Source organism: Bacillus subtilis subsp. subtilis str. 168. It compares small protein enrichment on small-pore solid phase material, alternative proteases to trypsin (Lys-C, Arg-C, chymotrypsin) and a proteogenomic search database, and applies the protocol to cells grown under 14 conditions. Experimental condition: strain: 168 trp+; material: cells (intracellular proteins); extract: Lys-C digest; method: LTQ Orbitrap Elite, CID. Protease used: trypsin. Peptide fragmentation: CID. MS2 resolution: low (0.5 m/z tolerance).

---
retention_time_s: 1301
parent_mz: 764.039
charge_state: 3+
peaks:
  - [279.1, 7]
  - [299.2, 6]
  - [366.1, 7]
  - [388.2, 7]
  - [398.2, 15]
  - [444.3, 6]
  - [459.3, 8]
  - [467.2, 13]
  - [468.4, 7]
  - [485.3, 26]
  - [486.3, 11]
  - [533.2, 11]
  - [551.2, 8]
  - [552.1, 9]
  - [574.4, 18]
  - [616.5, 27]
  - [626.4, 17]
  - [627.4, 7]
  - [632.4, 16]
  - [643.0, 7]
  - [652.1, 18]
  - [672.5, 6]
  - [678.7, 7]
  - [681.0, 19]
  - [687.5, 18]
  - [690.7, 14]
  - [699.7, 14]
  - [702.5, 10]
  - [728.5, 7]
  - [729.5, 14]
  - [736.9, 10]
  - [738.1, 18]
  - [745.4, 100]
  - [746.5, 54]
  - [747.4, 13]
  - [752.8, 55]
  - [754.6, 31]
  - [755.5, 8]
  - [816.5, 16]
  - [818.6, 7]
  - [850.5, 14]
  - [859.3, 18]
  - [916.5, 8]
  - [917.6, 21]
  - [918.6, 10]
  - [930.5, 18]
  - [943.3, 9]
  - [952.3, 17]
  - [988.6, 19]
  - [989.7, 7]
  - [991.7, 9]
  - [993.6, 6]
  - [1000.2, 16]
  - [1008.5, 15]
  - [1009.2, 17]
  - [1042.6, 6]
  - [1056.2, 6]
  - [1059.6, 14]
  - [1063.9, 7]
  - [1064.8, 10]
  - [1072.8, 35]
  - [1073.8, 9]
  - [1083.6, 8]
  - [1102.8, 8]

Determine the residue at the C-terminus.
The residue is lysine (K).

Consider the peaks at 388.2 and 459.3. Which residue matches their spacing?
Gap of 71.1 observed, consistent with residue mass 71.0 for alanine (A).

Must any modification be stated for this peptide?
Negative.

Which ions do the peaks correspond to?
y3 +LQK (388.2); y4 +A (459.3); y5 +D (574.4); y6 +Q (702.5); y7 +N (816.5); y8 +N (930.5); y9 +E (1059.6); y11^2 +NE (652.1); y12^2 +A (687.5); y13^2 +V (736.9); b7 (818.6); b8 +V (917.6); b9 +A (988.6); b10 +N (1102.8); b10^2 (552.1); b11^2 +E (616.5); b12^2 +E (681.0); b13^2 +N (738.1); b15^2 +NQ (859.3); b16^2 +D (916.5); b17^2 +A (952.3); b18^2 +L (1008.5); b19^2 +Q (1072.8); y9-NH3 (1042.6); y11-H2O^2 (643.0); b8 iso1 (918.6); b9 iso1 (989.7)

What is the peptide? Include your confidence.
AAYIRNEVANEENNQDALQK
Confidence: 99%

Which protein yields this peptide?
Large ribosomal subunit protein bL17 (rplQ, P20277), residues 63 to 82.

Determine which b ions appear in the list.
b7, b8, b9, b10, b11, b12, b13, b15, b16, b17, b18 and b19.

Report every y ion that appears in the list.
y3, y4, y5, y6, y7, y8, y9, y11, y12 and y13.